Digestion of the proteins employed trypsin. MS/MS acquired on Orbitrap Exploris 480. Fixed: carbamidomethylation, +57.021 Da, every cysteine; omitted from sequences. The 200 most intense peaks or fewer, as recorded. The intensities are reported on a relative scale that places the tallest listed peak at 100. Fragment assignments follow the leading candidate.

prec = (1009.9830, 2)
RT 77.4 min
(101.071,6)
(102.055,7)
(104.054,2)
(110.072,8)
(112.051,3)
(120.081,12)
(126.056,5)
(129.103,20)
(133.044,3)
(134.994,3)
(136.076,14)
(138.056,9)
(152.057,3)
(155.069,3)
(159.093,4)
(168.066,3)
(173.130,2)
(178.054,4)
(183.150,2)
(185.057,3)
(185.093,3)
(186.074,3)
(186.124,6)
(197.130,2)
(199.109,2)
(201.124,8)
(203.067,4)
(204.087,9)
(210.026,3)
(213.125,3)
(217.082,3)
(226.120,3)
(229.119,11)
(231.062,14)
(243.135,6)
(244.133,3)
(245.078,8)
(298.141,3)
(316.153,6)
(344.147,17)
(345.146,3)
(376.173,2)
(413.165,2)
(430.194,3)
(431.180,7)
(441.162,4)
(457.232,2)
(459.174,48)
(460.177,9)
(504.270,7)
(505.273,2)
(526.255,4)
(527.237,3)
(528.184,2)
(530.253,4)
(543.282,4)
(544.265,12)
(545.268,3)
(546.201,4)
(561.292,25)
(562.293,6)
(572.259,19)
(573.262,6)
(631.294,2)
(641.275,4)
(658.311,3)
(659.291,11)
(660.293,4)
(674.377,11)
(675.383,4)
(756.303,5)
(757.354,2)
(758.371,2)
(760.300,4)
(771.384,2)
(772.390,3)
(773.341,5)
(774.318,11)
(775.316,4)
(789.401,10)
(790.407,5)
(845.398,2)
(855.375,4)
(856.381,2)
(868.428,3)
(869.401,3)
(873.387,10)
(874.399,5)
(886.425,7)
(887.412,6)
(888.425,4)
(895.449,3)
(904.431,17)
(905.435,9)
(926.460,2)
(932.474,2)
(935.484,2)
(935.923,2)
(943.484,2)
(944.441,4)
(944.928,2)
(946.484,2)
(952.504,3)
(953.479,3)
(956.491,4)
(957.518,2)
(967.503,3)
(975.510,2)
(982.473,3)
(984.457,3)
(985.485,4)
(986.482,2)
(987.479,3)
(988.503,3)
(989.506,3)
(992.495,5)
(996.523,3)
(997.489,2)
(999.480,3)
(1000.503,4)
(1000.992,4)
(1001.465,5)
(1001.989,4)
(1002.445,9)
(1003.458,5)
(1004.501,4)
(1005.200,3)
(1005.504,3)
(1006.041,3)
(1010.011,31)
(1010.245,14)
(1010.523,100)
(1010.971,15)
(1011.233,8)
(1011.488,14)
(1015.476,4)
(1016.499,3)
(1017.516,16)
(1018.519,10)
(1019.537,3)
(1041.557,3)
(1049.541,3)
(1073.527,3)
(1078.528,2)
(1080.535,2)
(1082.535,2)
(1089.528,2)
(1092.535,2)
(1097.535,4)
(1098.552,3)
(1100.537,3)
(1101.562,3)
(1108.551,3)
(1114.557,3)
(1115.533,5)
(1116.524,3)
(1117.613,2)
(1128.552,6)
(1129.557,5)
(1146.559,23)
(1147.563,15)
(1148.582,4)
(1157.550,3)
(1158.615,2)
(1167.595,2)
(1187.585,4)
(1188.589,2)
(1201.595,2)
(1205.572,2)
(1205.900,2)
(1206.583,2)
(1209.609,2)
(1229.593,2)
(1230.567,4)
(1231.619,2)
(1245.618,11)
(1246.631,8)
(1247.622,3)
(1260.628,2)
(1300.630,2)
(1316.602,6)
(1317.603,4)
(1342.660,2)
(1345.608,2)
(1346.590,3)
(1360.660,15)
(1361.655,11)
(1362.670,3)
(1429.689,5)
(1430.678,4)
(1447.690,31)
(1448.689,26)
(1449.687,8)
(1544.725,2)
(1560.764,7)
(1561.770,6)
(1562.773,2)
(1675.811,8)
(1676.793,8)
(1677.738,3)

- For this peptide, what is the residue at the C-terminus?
  The residue is leucine or isoleucine (L/I).

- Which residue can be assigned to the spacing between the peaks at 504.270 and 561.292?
  Observed difference: 57.022. Matching residue: glycine (G). Residue mass: 57.021.

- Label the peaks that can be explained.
  376.173: y3 | 504.270: y4 | 561.292: y5 | 674.377: y6 | 789.401: y7 | 904.431: y8 | 1017.516: y9 | 1146.559: y10 | 1245.618: y11 | 1360.660: y12 | 1447.690: y13 | 1560.764: y14 | 1675.811: y15 | 231.062: b2 | 344.147: b3 | 459.174: b4 | 572.259: b5 | 659.291: b6 | 774.318: b7 | 873.387: b8 | 243.135: y2-H2O | 543.282: y5-H2O | 544.265: y5-NH3 | 771.384: y7-H2O | 886.425: y8-H2O | 887.412: y8-NH3 | 1128.552: y10-H2O | 1429.689: y13-H2O | 441.162: b4-H2O | 641.275: b6-H2O | 756.303: b7-H2O | 855.375: b8-H2O | 203.067: a2 | 316.153: a3 | 431.180: a4 | 631.294: a6 | 845.398: a8 | 1001.465: p-NH3²⁺ | 173.130: int(LS-CO) | 186.124: int(GK) | 201.124: int(LS) | 217.082: int(DE-CO) | 229.119: int(DI) | 245.078: int(DE) | 430.194: int(GKDE) | 457.232: int(DIDL) | 102.055: Imm-E | 460.177: b4 M+1 | 505.273: y4 M+1 | 545.268: y5-NH3 M+1 | 562.293: y5 M+1 | 573.262: b5 M+1 | 660.293: b6 M+1 | 675.383: y6 M+1 | 775.316: b7 M+1 | 790.407: y7 M+1 | 856.381: b8-H2O M+1 | 905.435: y8 M+1 | 1018.519: y9 M+1 | 1129.557: y10-H2O M+1 | 1147.563: y10 M+1 | 1246.631: y11 M+1 | 1361.655: y12 M+1 | 1448.689: y13 M+1 | 1449.687: y13 M+2 | 1561.770: y14 M+1 | 1562.773: y14 M+2

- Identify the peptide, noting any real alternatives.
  {"DDIDLSDVELDDLGKDEL": "high"}

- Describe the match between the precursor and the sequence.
  The calculated m/z is 1009.9680, so the error is +14.8 ppm.

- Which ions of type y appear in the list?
  y3, y4, y5, y6, y7, y8, y9, y10, y11, y12, y13, y14 and y15.